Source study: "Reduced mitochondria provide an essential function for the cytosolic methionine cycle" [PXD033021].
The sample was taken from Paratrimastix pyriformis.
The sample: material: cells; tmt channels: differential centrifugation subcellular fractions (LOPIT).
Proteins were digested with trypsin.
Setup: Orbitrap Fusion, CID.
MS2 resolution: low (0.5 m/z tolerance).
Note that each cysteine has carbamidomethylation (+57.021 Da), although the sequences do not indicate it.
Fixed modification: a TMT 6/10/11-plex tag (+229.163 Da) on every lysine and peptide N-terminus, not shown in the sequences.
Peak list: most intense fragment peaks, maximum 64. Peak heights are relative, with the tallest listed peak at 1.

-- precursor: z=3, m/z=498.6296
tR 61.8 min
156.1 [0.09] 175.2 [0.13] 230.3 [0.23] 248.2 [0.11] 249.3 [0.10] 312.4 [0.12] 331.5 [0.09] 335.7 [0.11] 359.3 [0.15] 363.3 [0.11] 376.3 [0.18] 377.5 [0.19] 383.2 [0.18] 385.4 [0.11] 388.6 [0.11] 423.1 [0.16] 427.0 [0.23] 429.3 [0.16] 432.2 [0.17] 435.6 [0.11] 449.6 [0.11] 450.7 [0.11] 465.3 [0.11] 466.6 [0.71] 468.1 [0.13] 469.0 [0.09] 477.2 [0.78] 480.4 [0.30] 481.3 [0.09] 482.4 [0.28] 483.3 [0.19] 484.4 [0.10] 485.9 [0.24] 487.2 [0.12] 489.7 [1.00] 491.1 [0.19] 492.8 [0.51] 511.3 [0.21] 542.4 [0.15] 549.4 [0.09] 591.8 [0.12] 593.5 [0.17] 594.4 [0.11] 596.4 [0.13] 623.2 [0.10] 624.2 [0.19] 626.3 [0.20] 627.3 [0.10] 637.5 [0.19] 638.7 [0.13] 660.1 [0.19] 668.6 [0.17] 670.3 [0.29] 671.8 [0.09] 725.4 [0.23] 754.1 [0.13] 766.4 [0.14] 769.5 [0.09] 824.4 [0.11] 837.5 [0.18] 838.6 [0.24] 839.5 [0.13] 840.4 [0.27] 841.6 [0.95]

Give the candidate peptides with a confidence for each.
#1 QALQVTIQAHR	secure, 99%

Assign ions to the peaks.
175.2 -> y1+ +R, 383.2 -> y3+ +AH, 511.3 -> y4+ +Q, 725.4 -> y6+ +TI, 363.3 -> y6++, 824.4 -> y7+ +V, 477.2 -> y8++ +Q, 429.3 -> b2+ +QA, 542.4 -> b3+ +L, 670.3 -> b4+ +Q, 769.5 -> b5+ +V, 385.4 -> b5++, 591.8 -> b9++